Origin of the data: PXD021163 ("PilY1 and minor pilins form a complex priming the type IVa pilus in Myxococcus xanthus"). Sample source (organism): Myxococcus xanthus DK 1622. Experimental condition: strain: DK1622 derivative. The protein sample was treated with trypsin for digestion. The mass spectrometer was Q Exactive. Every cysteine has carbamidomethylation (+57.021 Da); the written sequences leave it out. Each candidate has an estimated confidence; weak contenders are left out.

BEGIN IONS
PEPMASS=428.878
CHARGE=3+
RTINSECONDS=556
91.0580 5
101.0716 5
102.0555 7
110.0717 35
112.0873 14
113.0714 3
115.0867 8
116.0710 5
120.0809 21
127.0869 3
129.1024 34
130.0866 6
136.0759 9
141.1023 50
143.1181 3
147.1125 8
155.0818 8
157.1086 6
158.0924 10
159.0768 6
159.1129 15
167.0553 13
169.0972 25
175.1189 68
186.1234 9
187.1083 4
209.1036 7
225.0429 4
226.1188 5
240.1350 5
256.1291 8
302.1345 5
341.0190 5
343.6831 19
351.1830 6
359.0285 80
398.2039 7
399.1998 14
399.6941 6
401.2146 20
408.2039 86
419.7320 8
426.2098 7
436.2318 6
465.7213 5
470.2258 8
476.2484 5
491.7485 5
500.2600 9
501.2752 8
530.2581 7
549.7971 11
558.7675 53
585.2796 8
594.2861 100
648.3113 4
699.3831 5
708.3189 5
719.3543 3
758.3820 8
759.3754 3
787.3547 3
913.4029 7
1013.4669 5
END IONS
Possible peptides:
1. PASVDEREPER | firm, 99%
Mods: none; Molecular formula: C52H85N17O21; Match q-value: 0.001; Source protein: histidine kinase (MXAN_0720, Q1DED5); Location: 33-43
Ions assigned: 102.0555 is imm. E; 112.0873 is imm. R-NH3; 141.1023 is a2; 157.1086 is y1-H2O; 158.0924 is y1-NH3; 159.0768 is internal AS; 159.1129 is internal SV-CO; 169.0972 is b2; 175.1189 is y1; 187.1083 is internal SV; 256.1291 is b3; 302.1345 is internal SVD; 343.6831 is y5++; 399.1998 is y6-H2O++; 399.6941 is y6-NH3++; 401.2146 is y3; 408.2039 is y6++; 465.7213 is y7++; 470.2258 is b5; 530.2581 is y4; 558.7675 is y9++; 585.2796 is y10-H2O++; 594.2861 is y10++; 913.4029 is y7-NH3